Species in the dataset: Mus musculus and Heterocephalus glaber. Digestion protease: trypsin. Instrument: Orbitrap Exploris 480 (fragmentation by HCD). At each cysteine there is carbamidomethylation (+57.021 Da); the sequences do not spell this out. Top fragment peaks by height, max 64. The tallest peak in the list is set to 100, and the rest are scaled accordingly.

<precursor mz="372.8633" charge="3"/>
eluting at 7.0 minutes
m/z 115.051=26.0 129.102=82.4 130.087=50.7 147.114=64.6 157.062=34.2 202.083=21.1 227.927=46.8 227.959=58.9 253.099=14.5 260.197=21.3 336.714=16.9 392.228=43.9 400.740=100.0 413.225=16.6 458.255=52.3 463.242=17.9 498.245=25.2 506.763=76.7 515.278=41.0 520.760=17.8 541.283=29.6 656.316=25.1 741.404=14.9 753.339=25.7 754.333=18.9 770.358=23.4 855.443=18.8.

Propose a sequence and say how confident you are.
SNDQRQQIK (confident, 99%)

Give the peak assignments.
ion	m/z
y(1)-H2O	129.102
y(1)-NH3	130.087
y(1)	147.114
b(2)	202.083
y(2)	260.197
y(5)++	336.714
y(6)-NH3++	392.228
y(6)++	400.740
QRQ internal	413.225
y(7)++	458.255
y(8)-NH3++	506.763
y(8)++	515.278
QRQQ internal	541.283

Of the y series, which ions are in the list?
y1, y2, y5, y6, y7 and y8.